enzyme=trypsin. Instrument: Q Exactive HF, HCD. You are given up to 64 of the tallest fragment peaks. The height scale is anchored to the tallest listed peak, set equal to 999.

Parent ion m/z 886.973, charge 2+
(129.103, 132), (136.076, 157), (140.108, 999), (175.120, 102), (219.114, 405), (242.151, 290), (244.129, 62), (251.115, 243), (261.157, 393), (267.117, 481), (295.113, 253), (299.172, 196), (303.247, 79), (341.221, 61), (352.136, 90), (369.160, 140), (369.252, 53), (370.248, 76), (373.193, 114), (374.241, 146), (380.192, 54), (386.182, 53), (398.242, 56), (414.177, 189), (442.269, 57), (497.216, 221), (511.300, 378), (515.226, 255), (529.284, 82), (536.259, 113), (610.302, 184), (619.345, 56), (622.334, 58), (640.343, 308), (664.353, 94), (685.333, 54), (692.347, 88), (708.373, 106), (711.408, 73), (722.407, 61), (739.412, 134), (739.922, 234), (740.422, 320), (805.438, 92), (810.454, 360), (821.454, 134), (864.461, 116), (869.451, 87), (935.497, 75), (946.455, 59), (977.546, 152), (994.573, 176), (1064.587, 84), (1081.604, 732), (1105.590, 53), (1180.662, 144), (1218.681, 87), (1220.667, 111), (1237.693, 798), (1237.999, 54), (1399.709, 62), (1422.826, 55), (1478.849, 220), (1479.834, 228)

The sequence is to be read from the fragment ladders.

Precursor (2+) at m/z 886.973: neutral mass 1771.931 Da.

Stepping through the y ions from the C-terminus, beginning from water plus a proton (19.018):
y2 261.157: +242.139 = a gap that could be E + L/I, or K + N
y3 374.241: +113.084 = L/I
y4 511.300: +137.059 = H
y5 640.343: +129.043 = E
y6 739.412: +99.069 = V
y7 810.454: +71.042 = A
y(n) 994.573: +184.119 = a gap that could be A + L/I
y(n) 1081.604: +87.031 = S
y(n) 1180.662: +99.058 = V
y(n) 1237.693: +57.031 = G
y(n) 1478.849: +241.156 = a gap that could be L/I + Q
Last y ion to whole peptide (MH+): 294.09 = a gap that could be F + M(+15.99), or M + Y, or M(+15.99) + M(+15.99)

b ions, from the N-terminus, starting at a proton (1.007):
b2 295.113: +294.106 = a gap that could be F + M(+15.99), or M + Y
b3 352.136: +57.023 = G
b(n) 536.259: +184.123 = a gap that could be A + L/I
b(n) 692.347: +156.088 = a gap that could be R, or G + V
b(n) 1399.709: +707.362 = an unassigned stretch
Going from the last b ion to the whole peptide (MH+ minus water): 355.22 = an unassigned stretch

Putting the steps together: <294.106>G<184.123>GVS<184.119>AVEHL<242.139>. This is not a full sequence. L stands for leucine or isoleucine, which have the same mass.

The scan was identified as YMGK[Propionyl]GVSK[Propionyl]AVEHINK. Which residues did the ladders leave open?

- YM: calculated 294.104, observed 294.106
- K[Propionyl]: calculated 184.121, observed 184.123
- K[Propionyl]: calculated 184.121, observed 184.119
- NK: calculated 242.138, observed 242.139
Calculated mass 1771.929 Da; observed 1771.931 Da.

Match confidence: highly likely
Matched peaks: y1-H2O (129.103); imm. Y (136.076); int. GK[Propionyl] (242.151); y2-NH3 (244.129); y2 (261.157); a2 (267.117); b2 (295.113); int. GK[Propionyl]G (299.172); int. K[Propionyl]GV (341.221); b3 (352.136); int. MGK[Propionyl] (373.193); y3 (374.241); int. EHI (380.192); int. GK[Propionyl]GV (398.242); int. VSK[Propionyl]A (442.269); y4 (511.300); b4 (536.259); y11^2 (619.345); y5-H2O (622.334); y5 (640.343); a6 (664.353); b6 (692.347); y12^2 (711.408); y6 (739.412); y13^2 (739.922); y13^2 M+1 (740.422); y14^2 (805.438); y7 (810.454); y8-NH3 (977.546); y8 (994.573); y9-NH3 (1064.587); y9 (1081.604); y10 (1180.662); y11-NH3 (1220.667); y11 (1237.693); b12 (1399.709); y13 (1478.849)